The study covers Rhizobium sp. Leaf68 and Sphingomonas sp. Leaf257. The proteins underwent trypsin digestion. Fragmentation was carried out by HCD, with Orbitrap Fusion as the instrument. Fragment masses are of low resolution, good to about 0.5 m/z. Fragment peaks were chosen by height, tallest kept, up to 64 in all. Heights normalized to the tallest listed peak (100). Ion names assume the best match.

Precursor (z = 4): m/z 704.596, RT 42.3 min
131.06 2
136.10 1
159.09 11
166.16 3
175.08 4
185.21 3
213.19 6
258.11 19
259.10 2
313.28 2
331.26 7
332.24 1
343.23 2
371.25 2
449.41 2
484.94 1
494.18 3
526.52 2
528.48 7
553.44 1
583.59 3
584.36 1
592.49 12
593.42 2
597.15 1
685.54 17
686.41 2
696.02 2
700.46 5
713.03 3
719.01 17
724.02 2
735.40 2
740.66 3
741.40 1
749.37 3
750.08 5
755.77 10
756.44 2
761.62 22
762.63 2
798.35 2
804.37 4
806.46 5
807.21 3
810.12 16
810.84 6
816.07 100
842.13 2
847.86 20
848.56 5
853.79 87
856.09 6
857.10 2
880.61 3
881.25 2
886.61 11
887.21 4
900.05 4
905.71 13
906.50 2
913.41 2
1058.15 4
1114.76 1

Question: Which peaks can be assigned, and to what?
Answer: y2^2 166.16; y1 175.08; b3 258.11; y2 331.26; a4 343.23; b4 371.25; y10^2 528.48; y11^2 592.49; y12^2 685.54; y19^3 719.01; y13^2 749.37; y20-H2O^3 or y20-NH3^3 755.77; y20^3 761.62; y14^2 806.46; y21-H2O^3 or y21-NH3^3 810.12; y21^3 816.07; y22^3 853.79; y15^2 856.09; y23^3 886.61; y24^3 905.71

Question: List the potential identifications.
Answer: TGVIYQGRDDVNQWQSAHAAATDRR
Probability: 99%
Other candidates: none close